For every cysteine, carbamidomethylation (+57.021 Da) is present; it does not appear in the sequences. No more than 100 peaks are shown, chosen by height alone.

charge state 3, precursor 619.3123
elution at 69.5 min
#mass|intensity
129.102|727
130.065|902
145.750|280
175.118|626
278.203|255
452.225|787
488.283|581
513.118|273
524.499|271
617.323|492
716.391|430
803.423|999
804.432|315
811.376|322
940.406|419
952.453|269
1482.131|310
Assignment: HSLNPFDELSVEEAIR 99%
Mods: none | Elemental formula: C81H126N22O28 | Cleavages seen: 8 of 15 | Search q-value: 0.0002 | Protein match: NADPH-dependent diflavin oxidoreductase 1 (TAH18, A0A1L9UAK6) | Location: 683-698 | Organism: Aspergillus brasiliensis | Residues whose order the peaks leave open: H1-N4, P5-D7, E13-I15
Labelled peaks: y1+ 175.118, y4+ 488.283, y5+ 617.323, y6+ 716.391, y7+ 803.423, b4+ 452.225, b7+ 811.376, b8+ 940.406, y7+ isotope 804.432

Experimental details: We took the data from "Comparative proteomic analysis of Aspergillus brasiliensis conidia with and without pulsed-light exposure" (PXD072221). The biological material was derived from Aspergillus brasiliensis CBS 101740. Sample conditions: strain: CBS 101740; material: conidia; treatment: pulsed light; dose: 1.24 J/cm2. Proteolytic enzyme: trypsin. Measured on Q Exactive HF.